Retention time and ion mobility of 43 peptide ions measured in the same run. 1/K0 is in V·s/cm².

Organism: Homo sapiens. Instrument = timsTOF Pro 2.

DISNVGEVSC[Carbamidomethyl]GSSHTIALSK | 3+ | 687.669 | 57.2 min | 0.911
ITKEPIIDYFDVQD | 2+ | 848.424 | 82.8 min | 1.113
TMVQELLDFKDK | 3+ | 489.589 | 75.6 min | 0.818
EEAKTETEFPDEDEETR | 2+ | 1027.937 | 41.0 min | 1.149
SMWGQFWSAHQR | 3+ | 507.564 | 66.3 min | 0.825
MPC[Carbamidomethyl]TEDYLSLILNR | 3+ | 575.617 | 93.6 min | 0.855
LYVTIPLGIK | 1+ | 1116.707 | 82.8 min | 1.422
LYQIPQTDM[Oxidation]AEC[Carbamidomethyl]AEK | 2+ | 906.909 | 53.6 min | 1.118
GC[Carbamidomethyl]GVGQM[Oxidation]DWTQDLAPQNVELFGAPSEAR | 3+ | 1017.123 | 89.1 min | 1.037
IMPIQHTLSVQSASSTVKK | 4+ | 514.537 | 51.3 min | 0.857
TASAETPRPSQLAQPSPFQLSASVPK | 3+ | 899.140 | 70.1 min | 1.049
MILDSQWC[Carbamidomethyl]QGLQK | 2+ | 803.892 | 69.8 min | 1.070
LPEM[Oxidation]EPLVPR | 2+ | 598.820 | 55.2 min | 0.944
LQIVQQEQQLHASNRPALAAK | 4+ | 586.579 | 50.9 min | 0.927
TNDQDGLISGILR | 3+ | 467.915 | 74.8 min | 0.807
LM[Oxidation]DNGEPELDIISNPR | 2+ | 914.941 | 69.1 min | 1.152
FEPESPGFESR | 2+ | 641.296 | 50.4 min | 0.942
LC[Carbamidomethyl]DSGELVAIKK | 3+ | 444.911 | 45.5 min | 0.801
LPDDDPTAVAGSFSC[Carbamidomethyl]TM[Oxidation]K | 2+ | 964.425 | 63.7 min | 1.156
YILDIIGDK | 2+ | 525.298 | 75.8 min | 0.876
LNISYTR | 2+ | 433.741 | 42.8 min | 0.816
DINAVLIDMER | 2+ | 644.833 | 81.1 min | 0.997
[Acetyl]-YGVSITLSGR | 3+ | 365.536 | 13.9 min | 0.741
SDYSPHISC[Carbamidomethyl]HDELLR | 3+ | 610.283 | 49.9 min | 0.904
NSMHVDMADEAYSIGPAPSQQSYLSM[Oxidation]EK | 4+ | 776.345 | 69.8 min | 1.014
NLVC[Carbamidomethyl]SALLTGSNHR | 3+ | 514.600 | 55.6 min | 0.860
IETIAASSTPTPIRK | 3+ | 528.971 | 46.4 min | 0.890
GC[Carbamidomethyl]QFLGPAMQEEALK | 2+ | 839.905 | 68.0 min | 1.088
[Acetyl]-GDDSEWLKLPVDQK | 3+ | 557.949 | 79.7 min | 0.814
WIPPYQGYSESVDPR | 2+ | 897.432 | 67.8 min | 1.151
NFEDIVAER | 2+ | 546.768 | 58.3 min | 0.895
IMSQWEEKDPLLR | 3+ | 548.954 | 65.9 min | 0.871
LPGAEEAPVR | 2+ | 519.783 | 41.4 min | 0.873
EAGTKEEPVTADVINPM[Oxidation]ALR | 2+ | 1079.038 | 62.5 min | 1.217
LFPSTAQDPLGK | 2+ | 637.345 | 61.4 min | 0.961
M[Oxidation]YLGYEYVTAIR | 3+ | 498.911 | 72.2 min | 0.834
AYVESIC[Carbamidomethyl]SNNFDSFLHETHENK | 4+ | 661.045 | 69.0 min | 0.911
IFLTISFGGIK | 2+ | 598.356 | 73.7 min | 0.952
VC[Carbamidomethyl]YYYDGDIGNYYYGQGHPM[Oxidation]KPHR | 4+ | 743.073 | 56.0 min | 0.953
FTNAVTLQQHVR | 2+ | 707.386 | 42.6 min | 1.056
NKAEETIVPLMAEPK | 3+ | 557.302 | 61.0 min | 0.899
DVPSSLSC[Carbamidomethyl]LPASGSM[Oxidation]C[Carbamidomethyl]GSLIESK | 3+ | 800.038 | 73.5 min | 0.972
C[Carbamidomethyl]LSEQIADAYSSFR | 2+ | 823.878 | 75.2 min | 1.069